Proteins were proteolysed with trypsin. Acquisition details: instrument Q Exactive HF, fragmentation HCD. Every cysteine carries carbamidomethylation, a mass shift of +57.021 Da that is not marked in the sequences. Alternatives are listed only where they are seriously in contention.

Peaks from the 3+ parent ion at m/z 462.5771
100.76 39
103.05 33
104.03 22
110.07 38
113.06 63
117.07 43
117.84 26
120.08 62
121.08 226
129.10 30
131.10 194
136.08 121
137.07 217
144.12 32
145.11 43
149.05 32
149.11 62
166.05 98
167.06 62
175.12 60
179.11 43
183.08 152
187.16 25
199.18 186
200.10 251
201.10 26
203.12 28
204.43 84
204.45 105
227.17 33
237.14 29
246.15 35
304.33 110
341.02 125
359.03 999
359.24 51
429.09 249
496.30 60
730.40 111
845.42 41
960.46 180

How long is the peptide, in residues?
Residues: 12.

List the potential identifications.
AQLIDDSFHLAR 99%

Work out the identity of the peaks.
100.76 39 none
103.05 33 none
104.03 22 none
110.07 38 immonium H
113.06 63 none
117.07 43 none
117.84 26 none
120.08 62 immonium F
121.08 226 none
129.10 30 none
131.10 194 none
136.08 121 none
137.07 217 none
144.12 32 none
145.11 43 none
149.05 32 none
149.11 62 none
166.05 98 none
167.06 62 none
175.12 60 y1
179.11 43 none
183.08 152 b2-17
187.16 25 none
199.18 186 none
200.10 251 b2
201.10 26 none
203.12 28 none
204.43 84 none
204.45 105 none
227.17 33 none
237.14 29 none
246.15 35 y2
304.33 110 none
341.02 125 none
359.03 999 none
359.24 51 y3
429.09 249 none
496.30 60 y4
730.40 111 y6
845.42 41 y7
960.46 180 y8

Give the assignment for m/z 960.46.
m/z 960.46 represents y8, namely the last 8 residues (DDSFHLAR), charge 1+.

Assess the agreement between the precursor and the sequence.
Theory gives m/z 462.5772; the error is then -0.3 ppm.

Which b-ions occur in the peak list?
b2.